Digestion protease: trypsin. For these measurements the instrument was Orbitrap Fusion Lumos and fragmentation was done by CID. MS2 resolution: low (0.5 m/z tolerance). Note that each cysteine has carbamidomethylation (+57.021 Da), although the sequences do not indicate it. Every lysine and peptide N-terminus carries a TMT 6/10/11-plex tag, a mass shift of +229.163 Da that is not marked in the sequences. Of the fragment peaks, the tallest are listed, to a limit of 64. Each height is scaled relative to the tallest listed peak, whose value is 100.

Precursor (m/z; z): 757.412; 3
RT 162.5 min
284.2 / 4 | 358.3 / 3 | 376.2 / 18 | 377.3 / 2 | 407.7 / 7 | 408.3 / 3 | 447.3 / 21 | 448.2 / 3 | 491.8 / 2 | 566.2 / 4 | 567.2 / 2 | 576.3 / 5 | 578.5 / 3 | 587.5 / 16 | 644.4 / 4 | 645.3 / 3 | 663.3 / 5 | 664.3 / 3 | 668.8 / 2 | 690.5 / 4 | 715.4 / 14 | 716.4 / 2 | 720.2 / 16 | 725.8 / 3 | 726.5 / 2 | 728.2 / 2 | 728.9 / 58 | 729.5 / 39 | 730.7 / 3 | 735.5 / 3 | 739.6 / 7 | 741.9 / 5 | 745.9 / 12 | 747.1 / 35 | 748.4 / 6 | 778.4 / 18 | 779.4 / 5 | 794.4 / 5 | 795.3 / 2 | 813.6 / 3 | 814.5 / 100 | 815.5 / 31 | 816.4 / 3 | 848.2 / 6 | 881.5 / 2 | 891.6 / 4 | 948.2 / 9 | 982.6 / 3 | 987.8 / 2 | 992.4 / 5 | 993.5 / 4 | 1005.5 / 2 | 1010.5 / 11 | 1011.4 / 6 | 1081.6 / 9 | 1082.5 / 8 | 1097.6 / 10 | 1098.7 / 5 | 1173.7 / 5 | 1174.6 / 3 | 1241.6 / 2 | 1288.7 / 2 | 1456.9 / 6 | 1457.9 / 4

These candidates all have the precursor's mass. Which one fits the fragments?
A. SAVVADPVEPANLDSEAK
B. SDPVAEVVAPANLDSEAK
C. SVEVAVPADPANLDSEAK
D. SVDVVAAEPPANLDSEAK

C - SVEVAVPADPANLDSEAK.

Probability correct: 99%
Fragment ions: b6 814.5 | y12^2+ 728.9 | b13^2+ 747.1 | b6 M+1 815.5 | y2 447.3 | y5 778.4 | y1 376.2 | y9^2+ 587.5 | y12-H2O^2+ or y12-NH3^2+ 720.2 | b5 715.4 | b9 1097.6 | b17^2+ 948.2 | b9 M+1 1098.7 | y4 663.3 | y5 M+1 779.4 | y9 1173.7 | y3 576.3 | y6 891.6 | b12^2+ 690.5 | b4 644.4 | y9 M+1 1174.6 | b8 982.6 | y4 M+1 664.3 | y2 M+1 448.2 | y7 1005.5 | y1 M+1 377.3 | y10 1288.7 | b5 M+1 716.4